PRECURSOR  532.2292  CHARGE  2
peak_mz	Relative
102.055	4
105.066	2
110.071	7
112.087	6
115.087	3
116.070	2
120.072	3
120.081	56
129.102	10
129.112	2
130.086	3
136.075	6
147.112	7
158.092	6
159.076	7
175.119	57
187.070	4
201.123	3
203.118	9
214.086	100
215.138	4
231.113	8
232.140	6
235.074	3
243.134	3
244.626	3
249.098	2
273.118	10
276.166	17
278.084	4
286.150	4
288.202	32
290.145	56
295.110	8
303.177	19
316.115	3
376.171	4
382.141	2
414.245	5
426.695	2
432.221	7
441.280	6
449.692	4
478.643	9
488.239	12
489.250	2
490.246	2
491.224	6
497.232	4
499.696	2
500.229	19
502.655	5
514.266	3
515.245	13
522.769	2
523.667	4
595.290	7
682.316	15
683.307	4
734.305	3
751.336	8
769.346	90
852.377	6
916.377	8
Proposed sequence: FM[Oxidation]SSYEQR
Assignment confidence: secure, 99%
Also possible: -
Modifications: oxidation on M2 | Theoretical neutral mass: 1062.4440 Da | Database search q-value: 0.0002
Fragment ions: 102.055 immonium E; 112.087 immonium R-NH3; 120.081 immonium F; 129.112 immonium R; 136.075 immonium Y; 158.092 y1-NH3+; 175.119 y1+; 231.113 b2-CH4SO+; 235.074 int(M[Oxidation]S); 286.150 y2-NH3+; 295.110 b2+; 303.177 y2+; 376.171 y6-H2O++; 382.141 b3+; 432.221 y3+; 449.692 y7-H2O++; 500.229 precursor-CH4SO++; 595.290 y4+; 682.316 y5+; 751.336 y6-H2O+; 769.346 y6+; 916.377 y7+

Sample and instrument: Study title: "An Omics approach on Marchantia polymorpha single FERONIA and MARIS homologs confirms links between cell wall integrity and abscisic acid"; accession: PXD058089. Sampled organism(s): Marchantia polymorpha. Digestion: trypsin. Measured on Q Exactive Plus (HCD).